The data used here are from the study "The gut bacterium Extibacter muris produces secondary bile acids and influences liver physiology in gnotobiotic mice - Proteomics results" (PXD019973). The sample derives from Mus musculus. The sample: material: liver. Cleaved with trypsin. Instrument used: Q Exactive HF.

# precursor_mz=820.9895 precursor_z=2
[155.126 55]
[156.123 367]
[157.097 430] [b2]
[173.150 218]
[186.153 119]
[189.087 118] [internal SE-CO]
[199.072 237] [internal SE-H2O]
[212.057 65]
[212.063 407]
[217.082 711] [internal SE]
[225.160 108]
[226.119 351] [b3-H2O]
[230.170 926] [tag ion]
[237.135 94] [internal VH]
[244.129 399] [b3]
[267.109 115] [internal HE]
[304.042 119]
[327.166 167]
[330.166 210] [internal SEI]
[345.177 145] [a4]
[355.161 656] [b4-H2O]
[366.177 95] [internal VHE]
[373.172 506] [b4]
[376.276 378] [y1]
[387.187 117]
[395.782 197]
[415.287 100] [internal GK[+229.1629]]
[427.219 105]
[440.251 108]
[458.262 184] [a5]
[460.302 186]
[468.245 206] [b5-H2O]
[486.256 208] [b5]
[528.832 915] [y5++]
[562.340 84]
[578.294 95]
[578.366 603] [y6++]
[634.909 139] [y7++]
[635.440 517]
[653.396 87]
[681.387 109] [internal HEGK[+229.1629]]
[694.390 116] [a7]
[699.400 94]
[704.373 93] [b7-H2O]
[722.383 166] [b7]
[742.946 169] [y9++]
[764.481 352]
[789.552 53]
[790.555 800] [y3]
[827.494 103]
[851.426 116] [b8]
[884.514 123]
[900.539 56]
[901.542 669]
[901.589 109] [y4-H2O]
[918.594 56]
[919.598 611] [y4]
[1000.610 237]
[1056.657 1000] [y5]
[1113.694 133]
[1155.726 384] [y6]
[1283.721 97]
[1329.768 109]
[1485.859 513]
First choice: GVSEIVHEGK[+229.1629]K[+229.1629] - very high
Modifications: a TMT 6/10/11-plex tag on K10 and a TMT 6/10/11-plex tag on K11
Elemental formula: C67[13C]8H127N17[15N]2O21
Calculated monoisotopic mass: 1639.9663 Da
Matched intensity: 67%
Protein: Fatty acid-binding protein, liver (Fabp1, P12710)
Residues whose order the peaks leave open: G1-V2, G9-K10